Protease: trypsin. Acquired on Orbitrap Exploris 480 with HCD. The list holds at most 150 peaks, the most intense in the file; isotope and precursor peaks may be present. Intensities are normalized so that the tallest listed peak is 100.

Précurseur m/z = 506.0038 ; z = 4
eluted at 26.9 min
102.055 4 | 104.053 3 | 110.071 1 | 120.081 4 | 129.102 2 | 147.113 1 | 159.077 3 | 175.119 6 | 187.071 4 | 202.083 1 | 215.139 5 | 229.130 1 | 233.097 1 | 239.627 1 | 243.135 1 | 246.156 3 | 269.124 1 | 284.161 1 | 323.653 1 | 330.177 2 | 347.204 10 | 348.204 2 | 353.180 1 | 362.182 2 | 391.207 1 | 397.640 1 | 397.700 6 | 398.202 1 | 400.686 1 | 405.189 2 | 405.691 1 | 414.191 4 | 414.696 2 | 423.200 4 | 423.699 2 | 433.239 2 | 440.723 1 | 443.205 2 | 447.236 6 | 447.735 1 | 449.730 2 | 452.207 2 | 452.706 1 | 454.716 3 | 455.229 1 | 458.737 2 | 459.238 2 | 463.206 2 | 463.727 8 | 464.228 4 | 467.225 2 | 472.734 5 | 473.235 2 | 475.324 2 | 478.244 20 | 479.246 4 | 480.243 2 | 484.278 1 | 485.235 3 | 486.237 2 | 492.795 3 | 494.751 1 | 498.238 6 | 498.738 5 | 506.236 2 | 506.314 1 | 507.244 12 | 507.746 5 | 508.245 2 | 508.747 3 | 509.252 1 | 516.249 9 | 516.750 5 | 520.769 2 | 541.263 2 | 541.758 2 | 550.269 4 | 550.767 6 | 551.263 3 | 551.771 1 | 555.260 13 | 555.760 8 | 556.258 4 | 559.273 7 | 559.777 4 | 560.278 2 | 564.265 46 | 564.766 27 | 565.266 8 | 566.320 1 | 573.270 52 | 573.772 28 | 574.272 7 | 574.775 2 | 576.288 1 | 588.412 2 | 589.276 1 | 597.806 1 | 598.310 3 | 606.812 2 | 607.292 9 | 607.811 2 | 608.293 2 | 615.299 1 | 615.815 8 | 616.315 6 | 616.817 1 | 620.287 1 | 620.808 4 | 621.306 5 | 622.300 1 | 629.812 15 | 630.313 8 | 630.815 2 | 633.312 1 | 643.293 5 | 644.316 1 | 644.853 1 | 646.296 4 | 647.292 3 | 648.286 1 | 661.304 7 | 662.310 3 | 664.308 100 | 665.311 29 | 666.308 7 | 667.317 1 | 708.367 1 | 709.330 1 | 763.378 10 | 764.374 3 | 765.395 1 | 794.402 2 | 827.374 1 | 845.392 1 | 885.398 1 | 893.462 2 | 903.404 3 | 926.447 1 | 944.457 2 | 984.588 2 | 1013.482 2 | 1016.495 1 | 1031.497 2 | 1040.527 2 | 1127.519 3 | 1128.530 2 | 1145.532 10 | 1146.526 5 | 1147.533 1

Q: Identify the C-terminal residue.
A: R, that is, arginine.

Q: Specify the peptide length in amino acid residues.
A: 19 residues.

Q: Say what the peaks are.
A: 175.119: y1 | 246.156: y2 | 347.204: y3 | 478.244: y4 | 239.627: y4²⁺ | 607.292: y5 | 664.308: y6 | 763.378: y7 | 243.135: b2 | 661.304: b6 | 845.392: b8 | 423.200: b8²⁺ | 944.457: b9 | 472.734: b9²⁺ | 1031.497: b10 | 516.249: b10²⁺ | 1145.532: b11 | 573.270: b11²⁺ | 629.812: b12²⁺ | 229.130: y2-NH3 | 330.177: y3-NH3 | 589.276: y5-H2O | 646.296: y6-H2O | 323.653: y6-H2O²⁺ | 643.293: b6-H2O | 827.374: b8-H2O | 414.191: b8-H2O²⁺ | 926.447: b9-H2O | 463.727: b9-H2O²⁺ | 1013.482: b10-H2O | 1127.519: b11-H2O | 564.265: b11-H2O²⁺ | 620.808: b12-H2O²⁺ | 621.306: b12-NH3²⁺ | 102.055: a1 | 215.139: a2 | 633.312: a6 | 159.077: internal-GE-CO | 187.071: internal-GE | 202.083: internal-SN | 233.097: internal-MT | 284.161: internal-PSV | 485.235: internal-PSVSN | 104.053: immonium M | 110.071: immonium H | 348.204: y3 isotope | 414.696: b8-H2O²⁺ isotope | 423.699: b8²⁺ isotope | 464.228: b9-H2O²⁺ isotope | 473.235: b9²⁺ isotope | 479.246: y4 isotope | 486.237: internal-PSVSN isotope | 516.750: b10²⁺ isotope | 564.766: b11-H2O²⁺ isotope | 565.266: b11-H2O²⁺ 2nd isotope | 573.772: b11²⁺ isotope | 574.272: b11²⁺ 2nd isotope | 574.775: b11²⁺ 3rd isotope | 608.293: y5 isotope | 630.313: b12²⁺ isotope | 630.815: b12²⁺ 2nd isotope | 662.310: b6 isotope | 665.311: y6 isotope | 666.308: y6 2nd isotope | 667.317: y6 3rd isotope | 1128.530: b11-H2O isotope | 1146.526: b11 isotope | 1147.533: b11 2nd isotope

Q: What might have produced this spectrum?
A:
#1 EIGHSHPSVSNIVGEMTAR (confidence 0.99)
Likely also present: HTSHLFAVFPGNQISKLK/4 at m/z 506.78, with 147.113: y1 | 463.206: b4 | 475.324: y4 | 576.288: b5 | 588.412: y5 | 893.462: b8 | 984.588: y9 | 1040.527: b9